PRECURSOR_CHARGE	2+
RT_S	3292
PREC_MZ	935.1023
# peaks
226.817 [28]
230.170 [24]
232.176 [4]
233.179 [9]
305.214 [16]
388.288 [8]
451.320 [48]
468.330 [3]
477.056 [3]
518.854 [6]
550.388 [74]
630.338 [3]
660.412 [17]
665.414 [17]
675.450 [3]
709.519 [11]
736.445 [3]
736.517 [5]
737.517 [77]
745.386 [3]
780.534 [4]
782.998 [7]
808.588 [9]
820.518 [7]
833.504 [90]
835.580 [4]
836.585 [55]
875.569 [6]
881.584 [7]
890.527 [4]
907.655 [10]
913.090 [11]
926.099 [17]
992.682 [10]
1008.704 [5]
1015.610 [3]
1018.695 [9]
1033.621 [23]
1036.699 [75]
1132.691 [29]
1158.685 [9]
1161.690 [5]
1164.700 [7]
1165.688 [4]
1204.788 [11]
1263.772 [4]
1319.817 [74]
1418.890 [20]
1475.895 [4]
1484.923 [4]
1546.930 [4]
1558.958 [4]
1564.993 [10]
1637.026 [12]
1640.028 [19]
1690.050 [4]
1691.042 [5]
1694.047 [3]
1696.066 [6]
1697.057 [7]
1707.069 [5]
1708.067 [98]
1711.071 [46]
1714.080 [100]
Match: [TMTpro]-K[TMTpro]VVTPADVK[TMTpro] - very strong, 99%
PTMs: a TMTpro tag on the N-terminus, a TMTpro tag on K1 and a TMTpro tag on K9
Calculated mass: 1868.1917 Da
Share of listed intensity explained: 57%
Neutral mass: 1868.190 Da
Annotation: 305.214 = intact tag, 451.320 = y1, 518.854 = b4++, 550.388 = y2, 660.412 = b7++, 665.414 = y3, 709.519 = a1, 736.445 = y4, 737.517 = b1, 808.588 = a2, 833.504 = y5, 836.585 = b2, 907.655 = a3, 926.099 = p-H2O++, 1008.704 = a4, 1015.610 = y7-H2O, 1018.695 = b4-H2O, 1033.621 = y7, 1036.699 = b4, 1132.691 = y8, 1204.788 = b6, 1319.817 = b7, 1418.890 = b8

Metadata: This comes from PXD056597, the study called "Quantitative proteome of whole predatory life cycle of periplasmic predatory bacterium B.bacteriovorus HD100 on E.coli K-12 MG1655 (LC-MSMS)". The sample under study is from Bdellovibrio bacteriovorus HD100. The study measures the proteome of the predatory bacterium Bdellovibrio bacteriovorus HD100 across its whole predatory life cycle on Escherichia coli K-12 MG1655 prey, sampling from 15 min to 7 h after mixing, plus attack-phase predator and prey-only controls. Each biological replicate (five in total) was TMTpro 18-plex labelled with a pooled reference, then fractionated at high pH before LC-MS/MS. Digested with trypsin. The mass spectrometer used for acquisition was Orbitrap Fusion Lumos.